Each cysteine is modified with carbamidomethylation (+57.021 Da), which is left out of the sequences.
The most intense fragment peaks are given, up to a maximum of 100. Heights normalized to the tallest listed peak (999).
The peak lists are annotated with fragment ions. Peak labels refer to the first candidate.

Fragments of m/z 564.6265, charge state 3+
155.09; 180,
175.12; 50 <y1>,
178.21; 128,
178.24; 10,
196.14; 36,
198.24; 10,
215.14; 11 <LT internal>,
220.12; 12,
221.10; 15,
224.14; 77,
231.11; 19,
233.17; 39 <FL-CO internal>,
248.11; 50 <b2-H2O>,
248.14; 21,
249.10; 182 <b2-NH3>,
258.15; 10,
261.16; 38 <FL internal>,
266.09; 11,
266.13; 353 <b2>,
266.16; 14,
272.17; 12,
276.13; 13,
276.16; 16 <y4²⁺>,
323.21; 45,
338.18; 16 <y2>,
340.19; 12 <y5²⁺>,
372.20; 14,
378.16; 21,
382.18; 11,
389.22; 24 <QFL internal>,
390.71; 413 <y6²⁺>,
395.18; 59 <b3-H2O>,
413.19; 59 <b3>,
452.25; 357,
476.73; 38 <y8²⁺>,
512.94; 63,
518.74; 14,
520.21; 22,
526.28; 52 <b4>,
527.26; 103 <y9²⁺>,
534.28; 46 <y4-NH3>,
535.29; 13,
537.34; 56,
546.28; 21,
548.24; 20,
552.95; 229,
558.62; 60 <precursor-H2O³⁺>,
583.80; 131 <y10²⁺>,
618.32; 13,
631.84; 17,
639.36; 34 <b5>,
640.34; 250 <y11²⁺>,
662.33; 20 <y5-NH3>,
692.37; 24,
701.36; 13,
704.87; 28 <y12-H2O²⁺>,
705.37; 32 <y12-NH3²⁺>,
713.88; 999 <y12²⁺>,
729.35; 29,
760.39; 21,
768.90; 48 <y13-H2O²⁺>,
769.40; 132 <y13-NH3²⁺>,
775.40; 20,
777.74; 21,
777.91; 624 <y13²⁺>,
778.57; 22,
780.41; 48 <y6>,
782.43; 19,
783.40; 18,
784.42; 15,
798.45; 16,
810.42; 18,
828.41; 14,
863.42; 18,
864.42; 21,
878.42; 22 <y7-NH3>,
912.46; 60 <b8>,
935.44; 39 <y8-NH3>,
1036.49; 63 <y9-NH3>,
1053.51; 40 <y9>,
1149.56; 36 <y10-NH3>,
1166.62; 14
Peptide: HQFLLTGDTQGRYR
Match probability: 99%
Other possibilities: none found
Modifications: none | Elemental formula: C74H114N24O22 | Theoretical neutral mass: 1690.8540 Da | Mass error: +2.2 ppm | Explained intensity: 70% | Backbone bonds with an ion: 11 of 13 | Measured neutral mass: 1690.858 Da | Order taken from the database: G7-D8, G11-R12

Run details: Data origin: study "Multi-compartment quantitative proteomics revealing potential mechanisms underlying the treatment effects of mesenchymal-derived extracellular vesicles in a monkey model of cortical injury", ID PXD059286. Species: Macaca mulatta. The sample: material: depleted plasma; health: cortical injury of primary motor cortex; time: 14 days after injury (before second infusion). For digestion, trypsin was used. Setup: Orbitrap Fusion Lumos, HCD.